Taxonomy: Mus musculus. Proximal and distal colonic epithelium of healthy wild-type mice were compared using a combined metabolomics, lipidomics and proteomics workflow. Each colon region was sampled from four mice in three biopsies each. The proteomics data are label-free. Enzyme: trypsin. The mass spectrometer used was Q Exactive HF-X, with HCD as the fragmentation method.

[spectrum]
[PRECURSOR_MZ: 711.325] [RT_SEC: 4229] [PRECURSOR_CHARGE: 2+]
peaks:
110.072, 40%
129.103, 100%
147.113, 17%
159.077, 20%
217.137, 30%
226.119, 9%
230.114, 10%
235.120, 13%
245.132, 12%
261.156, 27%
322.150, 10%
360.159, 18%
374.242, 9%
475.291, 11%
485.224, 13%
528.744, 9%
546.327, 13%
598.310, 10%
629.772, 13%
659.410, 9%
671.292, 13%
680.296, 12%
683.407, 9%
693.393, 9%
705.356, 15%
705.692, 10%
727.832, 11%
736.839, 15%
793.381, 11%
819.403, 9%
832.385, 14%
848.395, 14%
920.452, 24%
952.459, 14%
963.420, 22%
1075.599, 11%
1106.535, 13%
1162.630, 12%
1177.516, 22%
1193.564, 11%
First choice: MLDVDGNEMIER
Probability correct: 0.90
PTMs: none
Matched intensity: 18%
From protein: Calcium uptake protein 2, mitochondrial (Micu2, Q8CD10)
Protein positions: 180-191
Observed mass: 1420.635 Da
What each peak is:
217.137: a2
245.132: b2
360.159: b3
848.395: y7
963.420: y8
1177.516: y10
Likely co-fragmented peptide: KVC(cam)IDSEHSSDTLLATLNK, 3+, precursor 711.03. Ions: y1 147.113, y2 261.156, y3 374.242, y4 475.291, y5 546.327, y6 659.410, b7 832.385, y10 1075.599, y11 1162.630